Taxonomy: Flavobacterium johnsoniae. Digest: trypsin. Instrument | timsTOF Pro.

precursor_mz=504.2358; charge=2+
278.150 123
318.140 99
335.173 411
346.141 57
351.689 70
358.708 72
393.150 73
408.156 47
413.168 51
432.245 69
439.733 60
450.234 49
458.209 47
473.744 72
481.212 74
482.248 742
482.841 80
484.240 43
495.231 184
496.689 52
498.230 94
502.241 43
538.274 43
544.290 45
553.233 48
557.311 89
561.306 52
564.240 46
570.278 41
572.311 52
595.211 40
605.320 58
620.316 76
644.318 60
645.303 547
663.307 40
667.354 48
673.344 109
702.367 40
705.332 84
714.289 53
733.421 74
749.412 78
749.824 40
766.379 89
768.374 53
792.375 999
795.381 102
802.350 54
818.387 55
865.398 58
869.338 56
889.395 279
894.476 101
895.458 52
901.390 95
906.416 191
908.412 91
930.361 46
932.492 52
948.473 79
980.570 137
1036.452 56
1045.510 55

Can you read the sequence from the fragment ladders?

Given a precursor m/z of 504.2358 and a charge of 2+, the neutral mass equals 1006.457 Da.

y series read C-terminus first; origin at water plus a proton (19.018):
y2 278.150: +259.132 = perhaps K + M (order unknown)
y3 335.173: +57.023 = G
y4 482.248: +147.075 = F
y5 645.303: +163.055 = Y
y6 792.375: +147.072 = F
y7 906.416: +114.041 = N
From the last y ion to the intact peptide (MH+): 101.05 = T

Sequence with mass gaps: TNFYFG[gap 259.132].

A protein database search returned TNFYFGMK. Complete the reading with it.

259.132 Da is MK, whose residues add up to 259.135.
The whole peptide comes to 1006.458 Da, against 1006.457 measured.

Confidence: very high
Ions assigned: y2 (278.150); y3 (335.173); b3-NH3 (346.141); internal FYF (458.209); y4 (482.248); parent-H2O++ (495.231); y5 (645.303); y6 (792.375); y7-NH3 (889.395); y7 (906.416)